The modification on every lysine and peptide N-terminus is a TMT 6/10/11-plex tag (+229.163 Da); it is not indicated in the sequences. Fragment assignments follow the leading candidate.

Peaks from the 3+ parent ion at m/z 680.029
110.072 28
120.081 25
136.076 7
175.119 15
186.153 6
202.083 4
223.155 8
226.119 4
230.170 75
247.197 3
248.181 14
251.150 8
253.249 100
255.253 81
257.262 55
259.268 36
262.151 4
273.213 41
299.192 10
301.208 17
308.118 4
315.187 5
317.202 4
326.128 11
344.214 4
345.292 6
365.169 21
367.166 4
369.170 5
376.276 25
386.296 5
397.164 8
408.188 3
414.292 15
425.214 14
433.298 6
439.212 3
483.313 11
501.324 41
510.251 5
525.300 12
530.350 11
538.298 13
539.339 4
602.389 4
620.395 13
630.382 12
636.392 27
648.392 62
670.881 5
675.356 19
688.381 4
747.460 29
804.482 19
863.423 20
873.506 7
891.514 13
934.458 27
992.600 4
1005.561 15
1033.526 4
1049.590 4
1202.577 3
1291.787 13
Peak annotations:
y1 +R: 175.12
y2 +S: 262.15
y3 +Y: 425.21
y4 +I: 538.30
y5 +H: 675.36
y7 +GM: 863.42
y8 +A: 934.46
y9 +V: 1033.53
b1 +A: 301.21
b2 +I: 414.29
b3 +S: 501.32
b4 +F: 648.39
b5 +V: 747.46
b6 +G: 804.48
b7 +S: 891.51
b8 +N: 1005.56
y3-NH3: 408.19
b3-H2O: 483.31
b4-H2O: 630.38
b7-H2O: 873.51
a1: 273.21
a2: 386.30
a4: 620.40
int. SN: 202.08
int. HI-CO: 223.16
int. HI: 251.15
int. GMH: 326.13
int. AGMH: 397.16
int. GMHI: 439.21
immonium H: 110.07
immonium F: 120.08
immonium Y: 136.08
intact tag: 230.17
Peptide candidates: {"AISFVGSNVAGMHIYSR": 0.99}
Modifications: only the fixed ones | Formula: C88[13C]4H145N24[15N]O25S | Monoisotopic mass: 2037.0669 Da | Backbone bonds with an ion: 15 of 16 | Precursor neutral mass: 2037.065 Da | Residues the ladder does not order: G11-M12

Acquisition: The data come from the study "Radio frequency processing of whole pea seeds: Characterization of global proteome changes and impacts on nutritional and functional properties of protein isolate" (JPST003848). The sample analysed here came from Lathyrus oleraceus subsp. oleraceus. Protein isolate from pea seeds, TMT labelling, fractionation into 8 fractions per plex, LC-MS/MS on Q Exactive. Conditions of this sample: material: seed protein isolate. Cleavage enzyme: trypsin. Instrument for these spectra: Q Exactive.